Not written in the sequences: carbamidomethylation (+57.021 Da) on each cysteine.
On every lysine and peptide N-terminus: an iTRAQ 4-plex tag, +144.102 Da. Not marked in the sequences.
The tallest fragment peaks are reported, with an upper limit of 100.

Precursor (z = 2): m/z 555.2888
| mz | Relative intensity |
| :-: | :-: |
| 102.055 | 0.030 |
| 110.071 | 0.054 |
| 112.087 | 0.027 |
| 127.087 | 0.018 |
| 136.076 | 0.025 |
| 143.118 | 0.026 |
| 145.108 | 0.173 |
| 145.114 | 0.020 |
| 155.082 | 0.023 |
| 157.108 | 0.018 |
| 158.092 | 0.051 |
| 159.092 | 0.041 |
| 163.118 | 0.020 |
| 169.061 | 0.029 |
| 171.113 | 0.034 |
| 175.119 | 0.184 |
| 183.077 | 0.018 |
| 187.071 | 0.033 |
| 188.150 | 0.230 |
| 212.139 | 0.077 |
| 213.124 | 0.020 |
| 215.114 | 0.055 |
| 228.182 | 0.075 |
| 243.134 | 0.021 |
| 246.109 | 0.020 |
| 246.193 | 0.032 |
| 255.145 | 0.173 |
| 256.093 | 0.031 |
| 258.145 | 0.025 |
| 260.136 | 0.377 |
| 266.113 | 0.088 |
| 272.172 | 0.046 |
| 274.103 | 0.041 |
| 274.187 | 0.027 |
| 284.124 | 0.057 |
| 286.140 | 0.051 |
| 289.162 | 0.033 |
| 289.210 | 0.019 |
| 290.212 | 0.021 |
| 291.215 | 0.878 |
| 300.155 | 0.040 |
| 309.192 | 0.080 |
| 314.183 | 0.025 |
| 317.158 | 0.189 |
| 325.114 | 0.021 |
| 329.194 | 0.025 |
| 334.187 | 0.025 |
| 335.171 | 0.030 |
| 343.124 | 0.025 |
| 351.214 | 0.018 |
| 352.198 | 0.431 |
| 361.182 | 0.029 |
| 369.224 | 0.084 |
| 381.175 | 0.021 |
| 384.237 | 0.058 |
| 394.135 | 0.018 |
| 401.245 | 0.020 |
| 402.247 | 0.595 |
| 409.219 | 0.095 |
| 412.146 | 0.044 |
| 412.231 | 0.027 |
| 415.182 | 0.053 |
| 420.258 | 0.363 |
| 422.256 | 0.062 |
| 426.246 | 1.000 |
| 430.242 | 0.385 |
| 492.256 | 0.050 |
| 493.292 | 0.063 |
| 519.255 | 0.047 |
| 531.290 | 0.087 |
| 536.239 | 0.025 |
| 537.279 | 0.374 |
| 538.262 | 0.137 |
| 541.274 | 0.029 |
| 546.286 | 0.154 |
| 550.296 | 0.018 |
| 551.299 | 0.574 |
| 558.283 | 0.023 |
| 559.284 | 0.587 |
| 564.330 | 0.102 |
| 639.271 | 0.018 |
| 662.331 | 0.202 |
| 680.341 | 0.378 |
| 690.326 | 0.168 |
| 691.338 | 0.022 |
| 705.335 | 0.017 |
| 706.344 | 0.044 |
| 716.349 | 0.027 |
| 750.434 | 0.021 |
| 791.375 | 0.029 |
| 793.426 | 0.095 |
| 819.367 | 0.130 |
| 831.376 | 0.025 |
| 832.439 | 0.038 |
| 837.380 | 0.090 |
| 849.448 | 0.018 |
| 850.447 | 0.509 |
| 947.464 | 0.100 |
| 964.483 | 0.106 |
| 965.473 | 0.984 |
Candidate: DGLEMEK - almost certain
Chemical formula: C41[13C]6H80N10[15N]2O16S
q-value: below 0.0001
Protein match: Translationally-controlled tumor protein (Tpt1, P63028)
Observed mass: 1108.563 Da
Peak annotations: 102.055 = immonium E | 143.118 = int(GL-CO) | 145.108 = cleaved tag | 171.113 = int(GL) | 243.134 = int(LE) | 260.136 = b1 | 274.187 = y1-NH3 | 289.162 = a2 | 291.215 = y1 | 300.155 = int(GLE) | 317.158 = b2 | 402.247 = a3 | 412.231 = b3-H2O | 420.258 = y2 | 430.242 = b3 | 531.290 = a4 | 541.274 = b4-H2O | 546.286 = precursor-H2O 2+ | 551.299 = y3 | 559.284 = b4 | 662.331 = y4-H2O | 680.341 = y4 | 690.326 = b5 | 791.375 = a6 | 793.426 = y5 | 819.367 = b6 | 832.439 = y6-H2O | 850.447 = y6

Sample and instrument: Organism(s): Mus musculus. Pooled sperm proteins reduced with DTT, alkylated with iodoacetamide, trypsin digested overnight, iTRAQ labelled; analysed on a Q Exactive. Conditions of this sample: material: sperm; itraq mix: Cmtm4 knockout and wild type. Protease for the digest: trypsin. Acquisition was done on Q Exactive.